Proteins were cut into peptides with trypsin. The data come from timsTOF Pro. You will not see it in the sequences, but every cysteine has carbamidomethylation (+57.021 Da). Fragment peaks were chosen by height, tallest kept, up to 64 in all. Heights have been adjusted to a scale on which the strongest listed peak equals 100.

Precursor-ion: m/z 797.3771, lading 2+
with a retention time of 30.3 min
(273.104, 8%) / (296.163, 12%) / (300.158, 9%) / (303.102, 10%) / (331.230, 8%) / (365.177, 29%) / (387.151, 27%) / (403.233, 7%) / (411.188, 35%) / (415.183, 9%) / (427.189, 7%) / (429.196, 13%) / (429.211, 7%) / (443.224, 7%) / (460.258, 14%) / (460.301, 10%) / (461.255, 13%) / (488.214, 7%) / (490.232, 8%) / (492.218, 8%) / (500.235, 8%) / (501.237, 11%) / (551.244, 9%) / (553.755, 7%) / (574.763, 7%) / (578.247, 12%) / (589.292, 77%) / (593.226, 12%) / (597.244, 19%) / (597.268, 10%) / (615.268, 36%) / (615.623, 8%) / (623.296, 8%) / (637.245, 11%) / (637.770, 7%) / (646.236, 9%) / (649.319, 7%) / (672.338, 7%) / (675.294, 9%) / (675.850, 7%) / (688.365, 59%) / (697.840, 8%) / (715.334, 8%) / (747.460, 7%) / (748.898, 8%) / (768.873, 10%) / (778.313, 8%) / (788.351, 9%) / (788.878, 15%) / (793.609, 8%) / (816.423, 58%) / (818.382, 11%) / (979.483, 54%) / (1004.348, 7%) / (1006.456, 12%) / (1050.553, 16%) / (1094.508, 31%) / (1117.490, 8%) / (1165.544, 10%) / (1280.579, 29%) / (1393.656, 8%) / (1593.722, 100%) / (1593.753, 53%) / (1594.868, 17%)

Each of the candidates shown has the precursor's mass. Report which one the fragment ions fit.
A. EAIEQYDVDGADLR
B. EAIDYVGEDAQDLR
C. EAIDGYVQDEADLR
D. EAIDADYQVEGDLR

Answer: D
b and y ions matched to peaks: 3 for A, 5 for B, 5 for C and 14 for D.

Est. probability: 99%
Peaks accounted for:
- b3-H2O, 296.163
- int AID, 300.158
- y3, 403.233
- b4-H2O, 411.188
- int IDAD, 415.183
- b4, 429.196
- y4-NH3, 443.224
- y4, 460.258
- b5, 500.235
- y10-NH3^2, 574.763
- y5, 589.292
- b6-H2O, 597.244
- b6, 615.268
- y6, 688.365
- b7, 778.313
- y7, 816.423
- y8, 979.483
- y9, 1094.508
- y10, 1165.544
- y11, 1280.579
- y12, 1393.656